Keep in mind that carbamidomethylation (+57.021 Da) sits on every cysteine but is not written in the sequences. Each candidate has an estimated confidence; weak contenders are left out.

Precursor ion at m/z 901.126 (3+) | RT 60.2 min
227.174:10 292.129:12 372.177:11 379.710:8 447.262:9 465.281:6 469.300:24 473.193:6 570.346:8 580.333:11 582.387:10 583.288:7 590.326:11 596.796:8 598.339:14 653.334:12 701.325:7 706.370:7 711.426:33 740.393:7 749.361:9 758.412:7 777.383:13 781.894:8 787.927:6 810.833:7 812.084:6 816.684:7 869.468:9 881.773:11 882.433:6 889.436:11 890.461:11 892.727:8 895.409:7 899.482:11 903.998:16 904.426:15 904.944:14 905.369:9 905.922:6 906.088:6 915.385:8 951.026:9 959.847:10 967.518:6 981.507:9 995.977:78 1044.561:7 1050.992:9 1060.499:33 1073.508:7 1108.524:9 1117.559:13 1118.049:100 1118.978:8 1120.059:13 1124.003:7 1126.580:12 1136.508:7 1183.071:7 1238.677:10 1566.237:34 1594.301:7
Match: LLLELEPESDPVWHYLNVQNHR (low, 60%)
Fragment annotation: 995.977 is y(16)++, 711.426 is b(6), 1060.499 is y(17)++, 469.300 is b(4), 372.177 is ELE internal, 227.174 is b(2), 582.387 is b(5), 1108.524 is y(18)-NH3++, 781.894 is y(12)++

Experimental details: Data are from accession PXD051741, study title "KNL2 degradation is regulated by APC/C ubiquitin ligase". Biological source: Arabidopsis thaliana. Conditions of this sample: extract: IgG bead affinity purification, in-gel tryptic digest. Proteins were subjected to digestion with trypsin. MS/MS acquired on maXis.